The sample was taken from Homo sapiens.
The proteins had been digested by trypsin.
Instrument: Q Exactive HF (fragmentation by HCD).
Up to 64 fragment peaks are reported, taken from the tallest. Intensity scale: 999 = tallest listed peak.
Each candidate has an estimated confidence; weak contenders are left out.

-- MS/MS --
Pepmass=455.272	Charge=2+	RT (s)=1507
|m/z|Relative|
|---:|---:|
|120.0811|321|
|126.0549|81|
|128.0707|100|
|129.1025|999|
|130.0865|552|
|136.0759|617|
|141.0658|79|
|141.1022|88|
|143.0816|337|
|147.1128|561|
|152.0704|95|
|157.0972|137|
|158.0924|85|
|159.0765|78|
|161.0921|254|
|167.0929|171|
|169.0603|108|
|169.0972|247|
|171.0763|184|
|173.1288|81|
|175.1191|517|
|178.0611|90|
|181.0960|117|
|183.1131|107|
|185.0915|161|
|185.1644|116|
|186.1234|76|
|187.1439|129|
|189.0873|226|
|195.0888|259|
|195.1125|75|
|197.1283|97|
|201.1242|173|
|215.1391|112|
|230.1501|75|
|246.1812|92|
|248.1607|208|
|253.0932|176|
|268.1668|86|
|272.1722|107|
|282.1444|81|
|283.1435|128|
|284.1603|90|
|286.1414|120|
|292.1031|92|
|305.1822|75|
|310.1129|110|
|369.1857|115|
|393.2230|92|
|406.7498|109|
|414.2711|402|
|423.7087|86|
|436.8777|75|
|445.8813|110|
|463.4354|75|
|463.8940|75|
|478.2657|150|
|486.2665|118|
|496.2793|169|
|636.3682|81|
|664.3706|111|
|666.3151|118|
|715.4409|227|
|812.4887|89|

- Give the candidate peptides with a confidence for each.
  PPSITPAVK (confident)

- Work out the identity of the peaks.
  129.10 [y(1)-18], 130.09 [y(1)-17], 147.11 [y(1)], 195.11 [b(2)], 246.18 [y(2)], 268.17 [int(PAV)], 282.14 [b(3)], 406.75 [y(8)^2], 414.27 [y(4)], 478.27 [b(5)-18], 496.28 [b(5)], 636.37 [a(7)], 664.37 [b(7)], 715.44 [y(7)], 812.49 [y(8)]

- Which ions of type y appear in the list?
  y1, y2, y4, y7 and y8.